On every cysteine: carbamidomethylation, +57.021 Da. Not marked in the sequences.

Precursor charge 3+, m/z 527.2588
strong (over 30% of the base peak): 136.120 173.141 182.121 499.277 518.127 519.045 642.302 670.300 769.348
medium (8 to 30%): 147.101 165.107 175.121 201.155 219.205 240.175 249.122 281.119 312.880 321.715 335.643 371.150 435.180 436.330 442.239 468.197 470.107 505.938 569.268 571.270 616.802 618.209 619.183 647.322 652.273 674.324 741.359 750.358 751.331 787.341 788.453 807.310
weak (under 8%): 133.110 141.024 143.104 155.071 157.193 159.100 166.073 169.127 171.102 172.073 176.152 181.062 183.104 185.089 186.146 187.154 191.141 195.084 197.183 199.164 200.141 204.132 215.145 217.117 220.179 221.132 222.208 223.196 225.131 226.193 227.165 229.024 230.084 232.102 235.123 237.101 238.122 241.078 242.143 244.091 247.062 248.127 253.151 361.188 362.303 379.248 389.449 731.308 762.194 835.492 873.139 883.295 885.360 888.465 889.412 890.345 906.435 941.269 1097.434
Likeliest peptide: TENEHRAVEAPPQT via the M+1 peak - 30%
Measured neutral mass: 1578.755 Da (M+1 peak)
Marked peaks: 642.302 y6; 569.268 b10++; 442.239 y4; 741.359 y7; 248.127 y2

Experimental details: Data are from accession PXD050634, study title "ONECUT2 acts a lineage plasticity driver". Taxonomy: Homo sapiens. Recorded for this sample: treatment: Myc-Trap pull-down (bait ONECUT2-myc); extract: Myc-Trap immunoprecipitate, in-gel tryptic digest. For digestion, trypsin was used. Recorded on Orbitrap Fusion Lumos. Peaks come from MaxQuant's processed lists, in which most multiply charged fragments are given as 1+.